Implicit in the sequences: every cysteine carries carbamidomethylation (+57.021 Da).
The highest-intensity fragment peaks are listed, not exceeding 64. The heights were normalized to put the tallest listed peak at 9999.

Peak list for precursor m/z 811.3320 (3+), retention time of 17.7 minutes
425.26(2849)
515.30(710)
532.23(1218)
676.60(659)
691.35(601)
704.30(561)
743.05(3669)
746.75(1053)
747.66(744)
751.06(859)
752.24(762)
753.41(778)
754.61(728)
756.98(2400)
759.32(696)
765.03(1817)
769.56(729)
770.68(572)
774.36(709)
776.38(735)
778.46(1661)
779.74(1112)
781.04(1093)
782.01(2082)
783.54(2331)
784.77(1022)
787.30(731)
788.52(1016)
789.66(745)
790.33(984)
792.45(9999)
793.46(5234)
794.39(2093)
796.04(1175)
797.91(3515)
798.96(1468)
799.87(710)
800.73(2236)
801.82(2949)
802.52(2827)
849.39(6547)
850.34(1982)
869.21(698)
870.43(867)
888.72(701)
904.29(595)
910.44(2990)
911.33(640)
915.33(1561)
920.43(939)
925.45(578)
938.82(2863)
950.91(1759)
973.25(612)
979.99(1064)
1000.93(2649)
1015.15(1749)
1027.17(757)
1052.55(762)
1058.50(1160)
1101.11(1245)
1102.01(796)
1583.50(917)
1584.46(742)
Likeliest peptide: CRPGAGVDYSCECAPGYQGDGR
Assignment confidence: highly likely
Lower-ranked matches: none
Error: +0.1 ppm | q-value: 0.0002 | Stretches of unproven order: C1-R2, P3-C13, P15-G16, G19-D20, G21-R22
Peak annotations:
  425.26 y8++
  515.30 y5-NH3
  532.23 y5
  756.98 b13++
  783.54 b14-H2O++
  792.45 b14++
  849.39 y8
  850.34 y8 isotope
  869.21 b16++
  920.43 y9
  950.91 b17++
  1000.93 y19-H2O++
  1015.15 b18++
  1058.50 y20++
  1101.11 b20++
  1583.50 b14
  1584.46 b14 isotope

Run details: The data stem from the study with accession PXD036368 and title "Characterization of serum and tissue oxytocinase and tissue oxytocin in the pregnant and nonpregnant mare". The origin of the sample is Equus caballus. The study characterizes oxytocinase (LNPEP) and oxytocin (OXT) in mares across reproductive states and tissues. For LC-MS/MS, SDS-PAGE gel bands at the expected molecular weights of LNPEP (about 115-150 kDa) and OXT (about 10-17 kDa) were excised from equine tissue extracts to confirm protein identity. For digestion, trypsin was used. What were the spectra measured on? Orbitrap Fusion. Fragments were measured at unit resolution, so match them within 0.5 m/z.